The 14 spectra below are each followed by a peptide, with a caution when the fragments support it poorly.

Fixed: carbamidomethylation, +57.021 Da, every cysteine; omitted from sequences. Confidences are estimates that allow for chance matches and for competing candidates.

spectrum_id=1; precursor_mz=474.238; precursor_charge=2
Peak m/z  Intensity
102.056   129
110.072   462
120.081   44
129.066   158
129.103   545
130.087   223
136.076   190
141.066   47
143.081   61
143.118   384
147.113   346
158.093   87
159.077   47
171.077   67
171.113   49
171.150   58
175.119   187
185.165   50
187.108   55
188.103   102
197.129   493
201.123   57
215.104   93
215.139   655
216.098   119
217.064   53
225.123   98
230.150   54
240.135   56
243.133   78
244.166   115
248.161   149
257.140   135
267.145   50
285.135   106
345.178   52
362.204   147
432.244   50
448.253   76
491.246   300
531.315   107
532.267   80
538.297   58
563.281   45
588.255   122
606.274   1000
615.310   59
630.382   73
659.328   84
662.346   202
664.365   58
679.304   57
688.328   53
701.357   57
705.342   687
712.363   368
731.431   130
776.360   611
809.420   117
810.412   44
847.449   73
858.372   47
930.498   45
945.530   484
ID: EIVDENTK [99%]
Calculated mass: 946.4607 Da
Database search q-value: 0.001
Observed mass: 946.461 Da
What each peak is: a1+ (102.06) | y1-H2O+ (129.10) | y1-NH3+ (130.09) | y1+ (147.11) | a2+ (215.14) | b2-H2O+ (225.12) | y2-H2O+ (230.15) | b2+ (243.13) | y2+ (248.16) | y3-NH3+ (345.18) | y3+ (362.20) | y4+ (491.25) | y5+ (606.27) | y6+ (705.34)

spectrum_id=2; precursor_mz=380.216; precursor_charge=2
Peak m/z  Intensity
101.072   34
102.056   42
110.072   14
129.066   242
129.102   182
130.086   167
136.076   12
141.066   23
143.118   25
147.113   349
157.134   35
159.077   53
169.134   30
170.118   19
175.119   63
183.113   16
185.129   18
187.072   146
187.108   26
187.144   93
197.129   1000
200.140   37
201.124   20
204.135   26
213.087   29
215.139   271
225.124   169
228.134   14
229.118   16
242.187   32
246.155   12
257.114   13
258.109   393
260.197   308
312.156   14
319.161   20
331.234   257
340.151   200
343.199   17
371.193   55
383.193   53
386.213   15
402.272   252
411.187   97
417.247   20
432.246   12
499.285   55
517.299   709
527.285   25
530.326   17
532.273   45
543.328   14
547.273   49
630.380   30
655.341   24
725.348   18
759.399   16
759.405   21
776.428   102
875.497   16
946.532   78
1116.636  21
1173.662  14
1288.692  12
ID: EIDAALK [95%]
Calculated mass: 758.4174 Da
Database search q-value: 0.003
Observed mass: 758.417 Da
What each peak is: a1+ (102.06) | y1-H2O+ (129.10) | y1-NH3+ (130.09) | y1+ (147.11) | int. AL-CO (157.13) | int. DA-CO (159.08) | int. AL (185.13) | int. DA (187.07) | int. ID-CO (201.12) | a2+ (215.14) | b2-H2O+ (225.12) | int. ID (229.12) | y2-H2O+ (242.19) | int. DAA (258.11) | y2+ (260.20) | y3+ (331.23) | b3-H2O+ (340.15) | int. IDAA (371.19) | y4+ (402.27) | b4-H2O+ (411.19) | y5-H2O+ (499.29) | y5+ (517.30) | y6+ (630.38)

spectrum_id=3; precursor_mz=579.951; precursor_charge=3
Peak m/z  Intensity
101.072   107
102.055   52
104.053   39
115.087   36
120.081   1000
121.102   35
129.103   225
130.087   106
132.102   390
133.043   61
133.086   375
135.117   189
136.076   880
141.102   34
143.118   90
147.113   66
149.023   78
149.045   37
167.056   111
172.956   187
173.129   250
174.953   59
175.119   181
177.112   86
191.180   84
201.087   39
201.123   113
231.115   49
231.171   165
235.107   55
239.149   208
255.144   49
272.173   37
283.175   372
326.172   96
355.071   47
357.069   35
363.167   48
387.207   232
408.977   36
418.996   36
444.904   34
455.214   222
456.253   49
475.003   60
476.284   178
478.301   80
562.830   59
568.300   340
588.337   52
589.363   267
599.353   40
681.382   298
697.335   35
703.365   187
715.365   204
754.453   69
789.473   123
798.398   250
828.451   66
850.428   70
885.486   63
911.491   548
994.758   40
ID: unassigned
Observed mass: 1736.831 Da

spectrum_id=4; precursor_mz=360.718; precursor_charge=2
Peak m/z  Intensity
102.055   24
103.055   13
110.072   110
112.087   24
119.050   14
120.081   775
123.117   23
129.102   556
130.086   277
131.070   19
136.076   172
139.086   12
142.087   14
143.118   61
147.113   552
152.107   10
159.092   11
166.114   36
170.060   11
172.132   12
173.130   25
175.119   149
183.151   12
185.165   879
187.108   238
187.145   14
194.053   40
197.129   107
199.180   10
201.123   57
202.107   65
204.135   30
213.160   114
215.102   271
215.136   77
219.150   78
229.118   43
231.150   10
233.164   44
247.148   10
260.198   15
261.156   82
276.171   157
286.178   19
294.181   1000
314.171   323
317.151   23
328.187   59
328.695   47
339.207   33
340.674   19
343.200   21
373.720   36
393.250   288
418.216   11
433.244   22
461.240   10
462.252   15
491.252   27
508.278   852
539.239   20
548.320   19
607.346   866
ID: unknown
Observed mass: 719.421 Da

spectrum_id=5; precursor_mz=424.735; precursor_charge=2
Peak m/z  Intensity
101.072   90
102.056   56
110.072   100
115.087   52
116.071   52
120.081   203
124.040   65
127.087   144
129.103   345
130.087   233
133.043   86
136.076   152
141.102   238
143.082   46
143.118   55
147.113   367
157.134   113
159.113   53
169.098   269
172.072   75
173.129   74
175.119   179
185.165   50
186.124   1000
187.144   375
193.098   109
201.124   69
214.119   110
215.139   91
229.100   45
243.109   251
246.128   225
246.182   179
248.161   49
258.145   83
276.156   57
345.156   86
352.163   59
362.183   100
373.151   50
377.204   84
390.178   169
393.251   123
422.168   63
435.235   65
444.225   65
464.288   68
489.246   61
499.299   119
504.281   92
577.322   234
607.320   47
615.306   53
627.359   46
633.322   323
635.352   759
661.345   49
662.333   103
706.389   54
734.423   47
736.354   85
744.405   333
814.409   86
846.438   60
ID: NVGNAFVK [95%]
Calculated mass: 847.4552 Da
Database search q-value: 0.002
Observed mass: 847.455 Da
What each peak is: immonium F (120.08) | y1-H2O+ (129.10) | y1-NH3+ (130.09) | y1+ (147.11) | a2+ (186.12) | b2+ (214.12) | int. GNA (243.11) | y2+ (246.18) | int. GNAF (390.18) | y3+ (393.25) | y4+ (464.29) | y6+ (635.35) | y7+ (734.42)

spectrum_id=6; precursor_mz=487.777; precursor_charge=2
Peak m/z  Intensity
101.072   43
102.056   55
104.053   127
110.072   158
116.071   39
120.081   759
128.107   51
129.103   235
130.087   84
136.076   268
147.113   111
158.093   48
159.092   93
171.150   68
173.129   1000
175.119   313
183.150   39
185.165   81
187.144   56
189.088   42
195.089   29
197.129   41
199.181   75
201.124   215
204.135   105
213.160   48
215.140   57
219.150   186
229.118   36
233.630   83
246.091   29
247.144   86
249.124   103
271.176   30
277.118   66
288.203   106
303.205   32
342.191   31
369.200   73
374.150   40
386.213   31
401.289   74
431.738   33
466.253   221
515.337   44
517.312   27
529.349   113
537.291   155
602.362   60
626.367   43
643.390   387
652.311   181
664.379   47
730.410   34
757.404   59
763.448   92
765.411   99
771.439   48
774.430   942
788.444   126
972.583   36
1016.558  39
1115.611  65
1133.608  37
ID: SIMNQLLR [98%]
Calculated mass: 973.5379 Da
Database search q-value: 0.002
Observed mass: 973.539 Da
What each peak is: immonium Q (101.07) | immonium M (104.05) | y1-NH3+ (158.09) | a2+ (173.13) | y1+ (175.12) | b2+ (201.12) | int. MN (246.09) | y2-NH3+ (271.18) | y2+ (288.20) | int. MNQ (374.15) | y3+ (401.29) | y4+ (529.35) | y5-NH3+ (626.37) | y5+ (643.39) | y6-NH3+ (757.40) | y6+ (774.43)

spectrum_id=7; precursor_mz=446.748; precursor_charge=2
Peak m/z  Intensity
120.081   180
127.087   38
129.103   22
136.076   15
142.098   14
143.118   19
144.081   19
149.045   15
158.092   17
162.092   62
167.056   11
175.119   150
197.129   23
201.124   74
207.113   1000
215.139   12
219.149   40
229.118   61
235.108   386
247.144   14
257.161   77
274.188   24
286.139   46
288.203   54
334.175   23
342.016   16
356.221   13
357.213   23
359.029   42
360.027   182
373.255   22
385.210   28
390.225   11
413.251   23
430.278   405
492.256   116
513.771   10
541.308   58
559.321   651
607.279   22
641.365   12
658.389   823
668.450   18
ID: unassigned
Observed mass: 891.481 Da

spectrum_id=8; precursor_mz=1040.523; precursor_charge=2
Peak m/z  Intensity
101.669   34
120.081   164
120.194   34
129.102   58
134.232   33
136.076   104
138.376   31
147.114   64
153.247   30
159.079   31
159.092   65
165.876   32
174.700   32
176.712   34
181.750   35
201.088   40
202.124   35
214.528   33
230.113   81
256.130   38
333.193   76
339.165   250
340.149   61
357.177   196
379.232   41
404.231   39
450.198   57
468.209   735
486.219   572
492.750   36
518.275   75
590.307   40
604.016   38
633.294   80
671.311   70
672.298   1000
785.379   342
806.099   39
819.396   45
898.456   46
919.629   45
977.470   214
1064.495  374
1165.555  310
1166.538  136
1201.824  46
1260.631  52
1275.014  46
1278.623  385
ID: no confident match
Observed mass: 2079.031 Da

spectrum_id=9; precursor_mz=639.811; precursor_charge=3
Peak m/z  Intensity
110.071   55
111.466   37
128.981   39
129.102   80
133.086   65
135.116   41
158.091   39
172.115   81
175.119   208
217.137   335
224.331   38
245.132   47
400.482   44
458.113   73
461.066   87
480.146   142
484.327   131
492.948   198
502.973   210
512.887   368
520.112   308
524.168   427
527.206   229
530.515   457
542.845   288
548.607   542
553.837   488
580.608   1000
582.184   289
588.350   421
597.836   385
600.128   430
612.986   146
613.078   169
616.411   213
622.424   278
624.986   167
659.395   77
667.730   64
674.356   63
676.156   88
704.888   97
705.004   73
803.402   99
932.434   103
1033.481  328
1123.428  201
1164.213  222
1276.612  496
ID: no peptide assigned
Observed mass: 1916.411 Da

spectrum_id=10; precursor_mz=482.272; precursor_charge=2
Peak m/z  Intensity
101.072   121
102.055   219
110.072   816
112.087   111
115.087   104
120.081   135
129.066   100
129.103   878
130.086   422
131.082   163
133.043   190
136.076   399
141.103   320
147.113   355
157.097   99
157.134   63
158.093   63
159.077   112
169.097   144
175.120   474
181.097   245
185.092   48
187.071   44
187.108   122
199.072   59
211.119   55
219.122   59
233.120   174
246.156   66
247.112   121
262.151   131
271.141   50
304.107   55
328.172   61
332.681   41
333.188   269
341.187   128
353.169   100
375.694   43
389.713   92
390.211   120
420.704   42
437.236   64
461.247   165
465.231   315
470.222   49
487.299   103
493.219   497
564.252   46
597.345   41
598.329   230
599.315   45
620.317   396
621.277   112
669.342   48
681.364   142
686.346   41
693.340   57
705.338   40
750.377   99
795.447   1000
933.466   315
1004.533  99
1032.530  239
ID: no reliable match
Observed mass: 962.529 Da

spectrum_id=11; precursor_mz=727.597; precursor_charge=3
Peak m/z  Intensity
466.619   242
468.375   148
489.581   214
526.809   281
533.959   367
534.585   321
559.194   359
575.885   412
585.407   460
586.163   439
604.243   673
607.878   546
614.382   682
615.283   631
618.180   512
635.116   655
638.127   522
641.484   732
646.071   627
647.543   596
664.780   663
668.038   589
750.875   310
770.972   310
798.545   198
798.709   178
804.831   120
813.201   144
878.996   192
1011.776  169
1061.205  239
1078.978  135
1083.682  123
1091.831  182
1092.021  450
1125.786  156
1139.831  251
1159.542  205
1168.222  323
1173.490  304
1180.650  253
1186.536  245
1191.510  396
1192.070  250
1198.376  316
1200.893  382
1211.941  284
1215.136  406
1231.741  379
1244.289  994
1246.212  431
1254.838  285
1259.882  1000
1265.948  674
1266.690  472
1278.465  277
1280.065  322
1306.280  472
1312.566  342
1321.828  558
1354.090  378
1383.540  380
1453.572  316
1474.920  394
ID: unknown
Observed mass: 2179.769 Da

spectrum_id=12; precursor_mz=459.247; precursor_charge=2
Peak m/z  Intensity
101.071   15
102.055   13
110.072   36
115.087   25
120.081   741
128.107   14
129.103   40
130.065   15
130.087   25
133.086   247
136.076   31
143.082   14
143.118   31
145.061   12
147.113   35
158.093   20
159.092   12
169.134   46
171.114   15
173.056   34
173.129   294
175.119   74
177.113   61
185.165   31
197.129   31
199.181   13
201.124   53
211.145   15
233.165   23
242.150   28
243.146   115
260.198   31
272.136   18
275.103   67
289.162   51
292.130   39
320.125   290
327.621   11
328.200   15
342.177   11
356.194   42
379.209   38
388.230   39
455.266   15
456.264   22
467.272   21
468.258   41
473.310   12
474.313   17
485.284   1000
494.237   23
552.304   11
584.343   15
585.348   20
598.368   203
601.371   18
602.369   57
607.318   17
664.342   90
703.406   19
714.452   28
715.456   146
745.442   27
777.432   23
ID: unknown
Observed mass: 916.479 Da

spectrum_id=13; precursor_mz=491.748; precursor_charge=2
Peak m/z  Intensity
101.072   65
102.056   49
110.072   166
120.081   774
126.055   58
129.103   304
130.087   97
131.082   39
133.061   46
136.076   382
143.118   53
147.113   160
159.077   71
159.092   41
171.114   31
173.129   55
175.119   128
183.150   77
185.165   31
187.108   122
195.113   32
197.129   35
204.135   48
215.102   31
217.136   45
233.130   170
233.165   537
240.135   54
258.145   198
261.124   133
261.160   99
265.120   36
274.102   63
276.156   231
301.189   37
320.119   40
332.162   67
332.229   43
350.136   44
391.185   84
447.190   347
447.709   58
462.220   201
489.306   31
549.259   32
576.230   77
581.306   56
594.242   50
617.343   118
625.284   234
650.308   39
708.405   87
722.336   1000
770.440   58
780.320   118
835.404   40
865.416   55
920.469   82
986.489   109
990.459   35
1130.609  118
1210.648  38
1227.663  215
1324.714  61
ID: LFPYADEK [98%]
Calculated mass: 981.4807 Da
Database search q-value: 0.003
Observed mass: 981.481 Da
What each peak is: immonium E (102.06) | immonium F (120.08) | y1-H2O+ (129.10) | y1-NH3+ (130.09) | immonium Y (136.08) | y1+ (147.11) | int. PY-CO (233.13) | a2+ (233.17) | y2-H2O+ (258.15) | int. PY (261.12) | b2+ (261.16) | y2+ (276.16) | int. PYA (332.16) | int. YAD (350.14) | y3+ (391.19) | int. PYAD (447.19) | y4+ (462.22) | int. PYADE (576.23) | y5+ (625.28) | y6+ (722.34)

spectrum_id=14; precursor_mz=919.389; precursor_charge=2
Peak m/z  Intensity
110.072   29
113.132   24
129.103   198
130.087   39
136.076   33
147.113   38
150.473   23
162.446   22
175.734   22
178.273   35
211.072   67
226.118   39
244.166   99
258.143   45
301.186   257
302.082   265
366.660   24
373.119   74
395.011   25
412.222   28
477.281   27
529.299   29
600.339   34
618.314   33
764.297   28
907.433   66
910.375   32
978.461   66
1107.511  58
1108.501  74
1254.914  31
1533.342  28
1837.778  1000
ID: no confident match
Observed mass: 1836.763 Da

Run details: This one is from Trypanosoma brucei. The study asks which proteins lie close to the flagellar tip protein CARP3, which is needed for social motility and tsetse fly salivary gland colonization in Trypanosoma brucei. Peptides were produced with trypsin as the protease. Tandem mass spectra were obtained on Q Exactive. Peaks come from MaxQuant's processed lists, in which most multiply charged fragments are given as 1+.